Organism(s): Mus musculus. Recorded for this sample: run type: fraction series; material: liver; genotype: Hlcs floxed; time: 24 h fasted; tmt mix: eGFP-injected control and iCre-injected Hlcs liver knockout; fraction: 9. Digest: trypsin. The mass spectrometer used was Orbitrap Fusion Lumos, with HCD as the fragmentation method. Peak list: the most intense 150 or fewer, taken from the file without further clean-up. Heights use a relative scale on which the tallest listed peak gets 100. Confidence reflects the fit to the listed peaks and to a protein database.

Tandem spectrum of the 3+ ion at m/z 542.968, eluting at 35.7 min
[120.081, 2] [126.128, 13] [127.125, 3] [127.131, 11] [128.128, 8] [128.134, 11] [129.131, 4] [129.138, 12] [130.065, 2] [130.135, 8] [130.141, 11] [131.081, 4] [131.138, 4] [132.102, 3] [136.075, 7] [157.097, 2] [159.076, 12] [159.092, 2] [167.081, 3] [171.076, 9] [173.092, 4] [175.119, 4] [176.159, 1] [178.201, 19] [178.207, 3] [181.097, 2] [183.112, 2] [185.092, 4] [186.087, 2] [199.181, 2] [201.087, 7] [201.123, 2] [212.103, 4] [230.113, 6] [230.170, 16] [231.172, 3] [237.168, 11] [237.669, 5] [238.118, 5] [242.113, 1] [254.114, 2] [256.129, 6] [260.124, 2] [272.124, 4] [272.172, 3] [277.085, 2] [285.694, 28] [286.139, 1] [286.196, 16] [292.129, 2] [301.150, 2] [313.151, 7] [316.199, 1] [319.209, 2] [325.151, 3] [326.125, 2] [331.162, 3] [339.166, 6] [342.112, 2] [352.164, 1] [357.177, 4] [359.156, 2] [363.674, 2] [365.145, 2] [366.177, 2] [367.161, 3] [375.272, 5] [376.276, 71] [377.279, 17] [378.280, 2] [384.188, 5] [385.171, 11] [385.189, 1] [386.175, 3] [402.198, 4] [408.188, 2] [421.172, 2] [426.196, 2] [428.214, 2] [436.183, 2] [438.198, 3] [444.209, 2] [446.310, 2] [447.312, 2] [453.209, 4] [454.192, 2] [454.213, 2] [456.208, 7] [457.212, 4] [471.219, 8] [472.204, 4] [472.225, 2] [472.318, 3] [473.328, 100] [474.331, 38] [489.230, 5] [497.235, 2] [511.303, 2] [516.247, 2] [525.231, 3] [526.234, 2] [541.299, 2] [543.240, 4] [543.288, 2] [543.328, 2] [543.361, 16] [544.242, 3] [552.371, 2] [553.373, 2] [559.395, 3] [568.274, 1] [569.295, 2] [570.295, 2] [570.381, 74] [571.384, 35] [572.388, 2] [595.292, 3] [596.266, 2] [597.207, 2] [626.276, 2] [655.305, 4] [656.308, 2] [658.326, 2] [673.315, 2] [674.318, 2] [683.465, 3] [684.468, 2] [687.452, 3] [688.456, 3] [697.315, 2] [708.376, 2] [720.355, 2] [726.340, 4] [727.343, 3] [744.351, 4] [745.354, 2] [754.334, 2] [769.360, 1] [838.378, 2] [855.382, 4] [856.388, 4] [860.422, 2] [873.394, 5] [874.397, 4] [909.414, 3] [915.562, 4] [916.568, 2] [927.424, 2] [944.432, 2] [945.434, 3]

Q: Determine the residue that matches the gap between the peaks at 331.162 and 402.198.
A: Gap: 71.036 | Match: alanine (A) | Residue mass: 71.037

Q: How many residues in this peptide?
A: Length: 15 residues.

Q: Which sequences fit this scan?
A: TGATASPSAEALPPK[TMT6plex] [99%]

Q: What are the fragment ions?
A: 126.128 is reporter, 127.125 is reporter, 127.131 is reporter, 128.128 is reporter, 128.134 is reporter, 129.131 is reporter, 129.138 is reporter, 130.135 is reporter, 130.141 is reporter, 131.138 is reporter, 157.097 is int. SP-CO, 159.076 is b2, 167.081 is int. SP-H2O, 173.092 is int. AT, 185.092 is int. SP, 201.087 is int. AE, 212.103 is b3-H2O, 230.113 is b3, 230.170 is whole tag, 231.172 is whole tag M+1, 237.168 is y2++, 237.669 is y2++ M+1, 238.118 is int. ASP-H2O, 242.113 is int. TAS-H2O, 254.114 is int. SPS-H2O, 256.129 is int. ASP, 260.124 is int. TAS, 272.124 is int. SPS, 285.694 is y3++, 286.196 is y3++ M+1, 301.150 is int. GATA, 313.151 is b4-H2O, 331.162 is b4, 357.177 is int. TASP, 359.156 is int. SAEA, 376.276 is y1, 377.279 is y1 M+1, 378.280 is y1 M+2, 384.188 is b5-H2O, 385.171 is int. PSAE, 385.189 is b5-H2O M+1, 386.175 is int. PSAE M+1, 402.198 is b5, 456.208 is int. PSAEA, 457.212 is int. PSAEA M+1, 471.219 is b6-H2O, 472.225 is b6-H2O M+1, 473.328 is y2, 474.331 is y2 M+1, 489.230 is b6, 552.371 is y3-H2O, 568.274 is b7-H2O, 569.295 is int. PSAEAL, 570.381 is y3, 571.384 is y3 M+1, 572.388 is y3 M+2, 655.305 is b8-H2O, 656.308 is b8-H2O M+1, 673.315 is b8, 674.318 is b8 M+1, 683.465 is y4, 684.468 is y4 M+1, 726.340 is b9-H2O, 727.343 is b9-H2O M+1, 744.351 is b9, 745.354 is b9 M+1, 855.382 is b10-H2O, 856.388 is b10-H2O M+1, 873.394 is b10, 874.397 is b10 M+1, 944.432 is b11, 945.434 is b11 M+1

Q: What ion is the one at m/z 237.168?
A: Identity of m/z 237.168: y2++ - the last 2 residues (PK), charge 2+.

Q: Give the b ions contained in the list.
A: b2, b3, b4, b5, b6, b8, b9, b10 and b11.

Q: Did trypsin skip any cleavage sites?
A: No.